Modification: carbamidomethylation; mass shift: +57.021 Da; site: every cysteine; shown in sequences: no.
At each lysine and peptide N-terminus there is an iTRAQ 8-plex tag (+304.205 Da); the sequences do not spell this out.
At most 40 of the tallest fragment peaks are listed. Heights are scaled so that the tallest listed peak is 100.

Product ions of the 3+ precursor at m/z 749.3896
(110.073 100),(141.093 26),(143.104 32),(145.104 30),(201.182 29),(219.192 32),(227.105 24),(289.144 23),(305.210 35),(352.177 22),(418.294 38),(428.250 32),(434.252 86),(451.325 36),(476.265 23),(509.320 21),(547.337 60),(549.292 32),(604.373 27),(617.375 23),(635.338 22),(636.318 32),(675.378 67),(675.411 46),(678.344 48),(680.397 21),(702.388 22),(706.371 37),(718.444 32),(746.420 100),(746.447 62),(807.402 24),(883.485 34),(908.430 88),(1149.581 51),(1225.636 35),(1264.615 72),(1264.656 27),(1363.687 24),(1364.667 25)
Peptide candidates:
1. ELQAHVDQITEMAAVMR, 99%
Intensity explained: 49% | Bond coverage: 11 of 16 | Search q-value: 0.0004
Matched peaks: y4 at 476.265, y6 at 678.344, y8 at 908.430, y10 at 1149.581, y11 at 1264.615, y12 at 1363.687, b1 at 434.252, b2 at 547.337, b3 at 675.411, b4 at 746.447, b5 at 883.485, b7(2+) at 549.292, b8 at 1225.636, a4 at 718.444, imm H at 110.073

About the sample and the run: Organism: Felis catus. Recorded for this sample: time: 7 days post-infection. The peptides come from proteins digested with trypsin. The experiment used TripleTOF 5600 as its mass spectrometer.